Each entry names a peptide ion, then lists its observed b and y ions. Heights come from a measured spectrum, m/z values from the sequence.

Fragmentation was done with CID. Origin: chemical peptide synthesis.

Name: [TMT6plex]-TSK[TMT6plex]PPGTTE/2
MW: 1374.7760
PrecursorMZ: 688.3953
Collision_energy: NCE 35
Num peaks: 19
249.11 3 y2
331.22 23 b1
350.16 1 y3
418.25 7 b2
436.78 9 b4(2+)
479.77 4 y7(2+)
485.31 5 b5(2+)
504.23 8 y5
513.82 26 b6(2+)
523.29 5 y8(2+)
564.34 66 b7(2+)
601.28 100 y6
614.87 36 b8(2+)
775.51 59 b3
872.56 6 b4
958.54 9 y7
1026.63 2 b6
1045.57 10 y8
1127.68 1 b7

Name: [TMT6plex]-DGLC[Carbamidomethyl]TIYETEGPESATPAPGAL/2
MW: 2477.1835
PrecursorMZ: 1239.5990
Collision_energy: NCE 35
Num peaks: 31
345.20 2 b1
357.21 22 y4
428.25 2 y5
515.30 5 b3
525.30 56 y6
626.35 46 y7
675.33 3 b4
697.39 5 y8
776.38 7 b5
784.42 5 y9
889.47 52 b6
913.46 14 y10
1010.52 43 y11
1052.53 85 b7
1067.54 70 y12
1181.57 40 b8
1196.58 19 y13
1282.62 18 b9
1297.63 25 y14
1411.66 67 b10
1426.67 19 y15
1468.68 21 b11
1565.74 1 b12
1589.73 35 y16
1694.78 9 b13
1702.82 2 y17
1781.81 11 b14
1803.86 1 y18
1852.85 49 b15
1953.89 100 b16
1963.90 1 y19

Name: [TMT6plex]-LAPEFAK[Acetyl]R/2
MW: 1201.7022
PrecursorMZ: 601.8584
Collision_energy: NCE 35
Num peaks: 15
175.12 5 y1
343.25 62 b1
345.22 7 y2
414.29 76 b2
416.26 5 y3
430.73 1 y7(2+)
511.34 2 b3
563.33 44 y4
640.39 36 b4
692.37 3 y5
787.46 14 b5
789.43 100 y6
858.49 23 b6
860.46 66 y7
1028.60 25 b7

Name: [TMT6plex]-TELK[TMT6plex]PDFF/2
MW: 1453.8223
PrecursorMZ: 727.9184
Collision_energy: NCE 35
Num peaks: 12
331.22 1 b1
460.26 5 b2
465.80 11 b4(2+)
525.23 1 y4
562.81 2 y7(2+)
571.84 100 b6(2+)
573.34 4 b3
645.38 7 b7(2+)
882.49 2 y5
930.60 3 b4
995.58 3 y6
1124.62 1 y7

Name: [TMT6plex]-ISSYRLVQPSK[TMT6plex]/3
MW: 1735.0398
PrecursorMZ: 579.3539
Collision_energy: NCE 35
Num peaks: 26
188.64 1 y1(2+)
280.68 6 y3(2+)
343.25 16 b1
344.71 3 y4(2+)
376.28 18 y1
418.75 31 b5(2+)
430.29 6 b2
450.79 1 y6(2+)
463.31 18 y2
475.29 10 b6(2+)
517.32 11 b3
524.82 14 b7(2+)
528.84 1 y7(2+)
560.36 100 y3
588.85 29 b8(2+)
610.37 3 y8(2+)
637.38 3 b9(2+)
653.89 10 y9(2+)
680.38 7 b4
688.42 15 y4
697.40 82 y10(2+)
787.49 10 y5
836.48 3 b5
900.57 7 y6
1048.64 3 b7
1176.69 4 b8

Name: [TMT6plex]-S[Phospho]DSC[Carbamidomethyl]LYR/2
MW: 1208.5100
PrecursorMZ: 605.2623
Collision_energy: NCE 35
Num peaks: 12
175.12 6 y1
338.18 7 y2
397.17 8 b1
451.27 9 y3
512.20 66 b2
599.23 2 b3
611.30 6 y4
698.33 100 y5
759.26 3 b4
813.36 15 y6
872.34 12 b5
1035.41 11 b6

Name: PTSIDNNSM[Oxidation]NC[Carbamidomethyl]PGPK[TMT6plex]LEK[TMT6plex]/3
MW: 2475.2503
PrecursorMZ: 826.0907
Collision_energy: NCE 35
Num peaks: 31
286.14 2 b3
376.28 15 y1
399.22 2 b4
505.32 13 y2
514.25 15 b5
536.86 27 y5(2+)
565.37 15 y6(2+)
613.90 100 y7(2+)
618.40 15 y3
628.29 8 b6
693.91 27 y8(2+)
742.34 12 b7
867.97 38 y11(2+)
924.99 27 y12(2+)
929.93 15 b15(2+)
975.66 8 y4
976.40 6 b9
982.01 31 y13(2+)
986.48 8 b16(2+)
1039.52 60 y14(2+)
1051.00 17 b17(2+)
1072.71 4 y5
1090.45 6 b10
1096.07 8 y15(2+)
1129.73 10 y6
1139.58 8 y16(2+)
1190.11 2 y17(2+)
1226.79 8 y7
1250.48 4 b11
1404.55 6 b13
1500.86 2 y9

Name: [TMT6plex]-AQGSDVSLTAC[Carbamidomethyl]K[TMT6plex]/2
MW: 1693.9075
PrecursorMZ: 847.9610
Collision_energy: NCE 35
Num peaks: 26
301.21 19 b1
376.28 11 y1
429.27 7 b2
486.29 9 b3
504.29 7 y7(2+)
536.31 26 y2
573.32 16 b4
605.32 4 y9(2+)
607.34 23 y3
633.83 5 y10(2+)
688.35 100 b5
697.86 25 y11(2+)
708.39 33 y4
787.41 33 b6
821.48 39 y5
874.45 14 b7
908.51 44 y6
987.53 16 b8
1007.58 70 y7
1088.58 14 b9
1122.60 14 y8
1159.62 7 b10
1209.63 5 y9
1266.66 23 y10
1319.65 7 b11
1394.71 4 y11

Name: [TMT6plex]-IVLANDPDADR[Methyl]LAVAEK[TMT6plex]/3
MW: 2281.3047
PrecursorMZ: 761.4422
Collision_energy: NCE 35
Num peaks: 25
343.25 4 b1
376.28 4 y1
442.32 5 b2
505.32 2 y2
515.33 16 y7(2+)
555.41 5 b3
576.36 3 y3
608.37 21 y9(2+)
626.44 3 b4
675.42 3 y4
712.39 3 b11(2+)
714.41 100 y11(2+)
740.49 15 b5
746.46 6 y5
804.45 1 b13(2+)
828.94 2 y13(2+)
853.99 1 b14(2+)
855.51 42 b6
859.55 3 y6
864.46 4 y14(2+)
921.00 5 y15(2+)
954.03 4 b16(2+)
970.54 10 y16(2+)
1067.59 6 b8
1253.66 3 b10

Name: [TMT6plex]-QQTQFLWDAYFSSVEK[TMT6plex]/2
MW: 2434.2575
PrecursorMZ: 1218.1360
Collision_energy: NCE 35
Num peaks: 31
358.23 4 b1
376.28 10 y1
486.29 10 b2
505.32 15 y2
587.34 9 b3
604.39 9 y3
691.42 10 y4
715.39 29 b4
778.45 22 y5
787.41 2 y11(2+)
862.46 43 b5
924.97 2 y13(2+)
925.52 35 y6
975.55 55 b6
1039.53 2 y15(2+)
1088.58 25 y7
1159.62 100 y8
1161.63 32 b7
1274.65 38 y9
1276.65 84 b8
1347.69 20 b9
1460.73 46 y10
1510.75 20 b10
1573.81 22 y11
1657.82 11 b11
1720.88 16 y12
1744.85 4 b12
1831.89 5 b13
1848.94 4 y13
1930.95 2 b14
1949.98 6 y14